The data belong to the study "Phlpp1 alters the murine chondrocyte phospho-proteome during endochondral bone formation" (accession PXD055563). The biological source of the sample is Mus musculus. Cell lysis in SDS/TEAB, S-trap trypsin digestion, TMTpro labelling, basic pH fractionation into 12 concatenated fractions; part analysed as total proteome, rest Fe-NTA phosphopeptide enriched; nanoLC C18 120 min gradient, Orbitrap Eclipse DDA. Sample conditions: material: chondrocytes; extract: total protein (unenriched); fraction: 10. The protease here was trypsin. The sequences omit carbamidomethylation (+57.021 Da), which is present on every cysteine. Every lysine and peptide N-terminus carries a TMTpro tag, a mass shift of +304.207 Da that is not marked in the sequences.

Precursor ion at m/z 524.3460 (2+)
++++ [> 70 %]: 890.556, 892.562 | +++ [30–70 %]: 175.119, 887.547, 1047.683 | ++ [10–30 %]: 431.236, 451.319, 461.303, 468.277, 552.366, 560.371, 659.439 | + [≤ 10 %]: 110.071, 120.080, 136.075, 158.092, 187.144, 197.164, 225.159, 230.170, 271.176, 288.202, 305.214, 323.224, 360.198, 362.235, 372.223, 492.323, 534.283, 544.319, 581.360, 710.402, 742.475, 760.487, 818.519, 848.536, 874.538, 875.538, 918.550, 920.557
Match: GVVVTLR (0.99)
Mods: only the fixed ones
Precursor error: +0.2 ppm
Matched intensity: 33%
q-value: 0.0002
Taxon: Mus musculus
Observed mass: 1046.677 Da
Marked peaks: 1047.683 is parent | 175.119 is y1 | 560.371 is b3 | 461.303 is b2 | 659.439 is b4 | 305.214 is cleaved tag | 760.487 is b5 | 742.475 is b5-H2O | 158.092 is y1-NH3 | 271.176 is y2-NH3 | 288.202 is y2 | 362.235 is b1 | 372.223 is y3-NH3